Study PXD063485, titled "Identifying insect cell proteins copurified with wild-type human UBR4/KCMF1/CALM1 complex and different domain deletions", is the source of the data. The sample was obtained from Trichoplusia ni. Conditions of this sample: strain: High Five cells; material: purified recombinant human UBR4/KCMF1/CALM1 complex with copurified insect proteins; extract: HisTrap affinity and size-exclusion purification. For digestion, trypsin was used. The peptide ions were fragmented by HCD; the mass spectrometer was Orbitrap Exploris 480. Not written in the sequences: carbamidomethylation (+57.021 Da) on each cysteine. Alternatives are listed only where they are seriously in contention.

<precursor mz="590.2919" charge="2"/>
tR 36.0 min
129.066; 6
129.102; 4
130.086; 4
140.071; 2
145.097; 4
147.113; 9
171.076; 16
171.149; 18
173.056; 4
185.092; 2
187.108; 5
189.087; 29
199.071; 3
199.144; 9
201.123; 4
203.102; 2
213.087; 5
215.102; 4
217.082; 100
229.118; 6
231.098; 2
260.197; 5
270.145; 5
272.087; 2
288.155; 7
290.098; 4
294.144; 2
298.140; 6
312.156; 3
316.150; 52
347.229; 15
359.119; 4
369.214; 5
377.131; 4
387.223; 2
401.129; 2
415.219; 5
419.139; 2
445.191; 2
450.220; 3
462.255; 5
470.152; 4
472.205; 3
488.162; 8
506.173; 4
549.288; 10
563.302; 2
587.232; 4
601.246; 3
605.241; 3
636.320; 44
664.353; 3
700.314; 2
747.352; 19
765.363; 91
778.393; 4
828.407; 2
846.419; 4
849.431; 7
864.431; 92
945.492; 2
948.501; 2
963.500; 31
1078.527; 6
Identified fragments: 147.11 is y1; 260.20 is y2; 347.23 is y3; 462.26 is y4; 549.29 is y5; 636.32 is y6; 765.36 is y7; 864.43 is y8; 963.50 is y9; 1078.53 is y10; 217.08 is b2; 316.15 is b3; 415.22 is b4; 129.10 is y1-H2O; 130.09 is y1-NH3; 747.35 is y7-H2O; 846.42 is y8-H2O; 945.49 is y9-H2O; 199.07 is b2-H2O; 298.14 is b3-H2O; 700.31 is b7-H2O; 189.09 is a2; 288.16 is a3; 387.22 is a4; 171.15 is VV-CO internal; 187.11 is DV-CO internal; 199.14 is VV internal; 201.12 is SI internal; 215.10 is DV internal; 229.12 is VE internal; 272.09 is SSD-H2O internal; 290.10 is SSD internal; 377.13 is SSDS internal; 419.14 is ESSD internal
Likeliest peptide: TDVVESSDSIK (confidence 99%)
Monoisotopic mass: 1178.5667 Da
Precursor mass error: +2.2 ppm
Backbone bonds with an ion: 10 of 10
Precursor neutral mass: 1178.569 Da